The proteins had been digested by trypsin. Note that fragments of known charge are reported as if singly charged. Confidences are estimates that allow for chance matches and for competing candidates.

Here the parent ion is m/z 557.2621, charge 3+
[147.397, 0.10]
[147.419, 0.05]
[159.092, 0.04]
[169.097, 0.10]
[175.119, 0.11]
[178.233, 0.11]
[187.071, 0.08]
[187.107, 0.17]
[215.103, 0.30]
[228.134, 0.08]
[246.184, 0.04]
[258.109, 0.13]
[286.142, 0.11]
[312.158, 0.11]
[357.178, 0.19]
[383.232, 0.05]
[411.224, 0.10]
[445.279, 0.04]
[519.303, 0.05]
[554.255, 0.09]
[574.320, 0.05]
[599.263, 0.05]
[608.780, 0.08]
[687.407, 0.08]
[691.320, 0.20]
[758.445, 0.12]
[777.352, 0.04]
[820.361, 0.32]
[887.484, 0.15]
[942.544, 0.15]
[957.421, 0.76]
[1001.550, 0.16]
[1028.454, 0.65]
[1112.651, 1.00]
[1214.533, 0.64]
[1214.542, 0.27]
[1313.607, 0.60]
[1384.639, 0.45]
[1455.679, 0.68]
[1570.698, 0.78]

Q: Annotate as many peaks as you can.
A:
m/z 175.12: y1+ +R
m/z 554.26: y4+ +SYE
m/z 691.32: y5+ +H
m/z 820.36: y6+ +E
m/z 957.42: y7+ +H
m/z 1028.45: y8+ +A
m/z 1214.53: y9+ +W
m/z 1313.61: y10+ +V
m/z 1384.64: y11+ +A
m/z 1455.68: y12+ +A
m/z 1570.70: y13+ +D
m/z 215.10: b2+ +VD
m/z 286.14: b3+ +A
m/z 357.18: b4+ +A
m/z 599.26: y9-NH3++
m/z 777.35: y13-NH3++
m/z 187.11: a2+
m/z 187.07: internal DA
m/z 258.11: internal DAA
m/z 159.09: immonium W

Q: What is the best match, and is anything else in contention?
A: VDAAVWAHEHSYER, probability 0.99

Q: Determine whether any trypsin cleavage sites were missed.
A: No missed cleavages.